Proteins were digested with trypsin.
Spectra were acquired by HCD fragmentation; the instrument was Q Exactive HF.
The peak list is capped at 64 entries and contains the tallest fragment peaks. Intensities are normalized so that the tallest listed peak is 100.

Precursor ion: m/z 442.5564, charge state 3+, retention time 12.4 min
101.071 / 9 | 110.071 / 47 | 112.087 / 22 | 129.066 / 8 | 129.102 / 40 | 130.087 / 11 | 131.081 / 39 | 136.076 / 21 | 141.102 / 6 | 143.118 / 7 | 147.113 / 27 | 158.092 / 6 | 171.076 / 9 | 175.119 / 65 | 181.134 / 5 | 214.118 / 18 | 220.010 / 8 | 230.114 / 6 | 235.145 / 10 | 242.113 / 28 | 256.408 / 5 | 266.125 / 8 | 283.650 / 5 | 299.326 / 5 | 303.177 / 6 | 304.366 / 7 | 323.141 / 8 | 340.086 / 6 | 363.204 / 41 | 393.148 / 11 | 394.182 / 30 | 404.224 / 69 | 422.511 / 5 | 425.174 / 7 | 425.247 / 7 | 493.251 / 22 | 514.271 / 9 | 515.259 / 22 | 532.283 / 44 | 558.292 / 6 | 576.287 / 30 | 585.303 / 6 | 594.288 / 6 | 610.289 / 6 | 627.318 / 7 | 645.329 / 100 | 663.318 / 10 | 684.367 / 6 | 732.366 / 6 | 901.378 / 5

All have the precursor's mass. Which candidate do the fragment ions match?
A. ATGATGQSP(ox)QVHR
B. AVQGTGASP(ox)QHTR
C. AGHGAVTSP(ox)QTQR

C fits best. Number of matched b and y ions: 3 for A, 4 for B and 10 for C.

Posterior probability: 0.90
Ion assignments:
* 101.071 = a2
* 110.071 = immonium H
* 112.087 = immonium R-NH3
* 129.066 = b2
* 158.092 = y1-NH3
* 175.119 = y1
* 214.118 = internal-P(ox)Q-CO
* 230.114 = internal-QT
* 242.113 = internal-P(ox)Q
* 266.125 = b3
* 303.177 = y2
* 394.182 = b5
* 404.224 = y3
* 493.251 = b6
* 514.271 = y4-H2O
* 515.259 = y4-NH3
* 532.283 = y4
* 627.318 = y5-H2O
* 645.329 = y5
* 663.318 = b8-H2O
* 732.366 = y6